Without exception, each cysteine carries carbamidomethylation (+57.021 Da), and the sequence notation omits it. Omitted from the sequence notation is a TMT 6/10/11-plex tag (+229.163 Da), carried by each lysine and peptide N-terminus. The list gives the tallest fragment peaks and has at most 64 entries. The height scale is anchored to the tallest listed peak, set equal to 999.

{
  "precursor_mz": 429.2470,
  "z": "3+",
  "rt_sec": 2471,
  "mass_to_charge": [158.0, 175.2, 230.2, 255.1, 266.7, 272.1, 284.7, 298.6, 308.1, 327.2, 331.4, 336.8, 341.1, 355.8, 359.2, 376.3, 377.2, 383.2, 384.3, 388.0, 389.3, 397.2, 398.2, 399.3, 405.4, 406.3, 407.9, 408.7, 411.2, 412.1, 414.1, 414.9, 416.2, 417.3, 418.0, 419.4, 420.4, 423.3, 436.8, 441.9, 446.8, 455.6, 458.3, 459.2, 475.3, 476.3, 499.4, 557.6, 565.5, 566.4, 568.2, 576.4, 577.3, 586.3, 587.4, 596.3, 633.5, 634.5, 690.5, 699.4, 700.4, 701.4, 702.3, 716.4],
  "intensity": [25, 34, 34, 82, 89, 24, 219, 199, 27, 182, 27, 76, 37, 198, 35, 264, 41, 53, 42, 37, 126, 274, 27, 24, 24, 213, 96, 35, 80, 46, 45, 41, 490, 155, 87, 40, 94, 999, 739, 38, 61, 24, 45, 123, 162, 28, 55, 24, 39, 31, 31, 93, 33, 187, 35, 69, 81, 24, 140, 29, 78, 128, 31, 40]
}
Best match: NDHGGTVK (very strong, 99%)
Modified residues: only the fixed ones | Molecular formula: C49[13C]8H94N14[15N]2O17 | Error: -0.0 ppm | Matched intensity: 45% | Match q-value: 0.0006 | Species: Homo sapiens | Precursor neutral mass: 1284.719 Da | Residues whose order the peaks leave open: N1-D2
Assigned peaks: 298.6 is b3(2+); 327.2 is b4(2+); 355.8 is b5(2+); 376.3 is y1; 377.2 is y1 isotope; 397.2 is b6-H2O(2+); 406.3 is b6(2+); 423.3 is precursor-H2O(3+); 459.2 is b2; 475.3 is y2; 476.3 is y2 isotope; 576.4 is y3; 577.3 is y3 isotope; 596.3 is b3; 633.5 is y4; 634.5 is y4 isotope; 690.5 is y5

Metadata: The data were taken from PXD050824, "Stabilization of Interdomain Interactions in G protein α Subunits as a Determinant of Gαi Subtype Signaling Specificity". Sample organism: Homo sapiens. For digestion, trypsin was used. Run on Orbitrap Fusion, fragmented with CID. The fragment scans are low resolution (about ±0.5 m/z).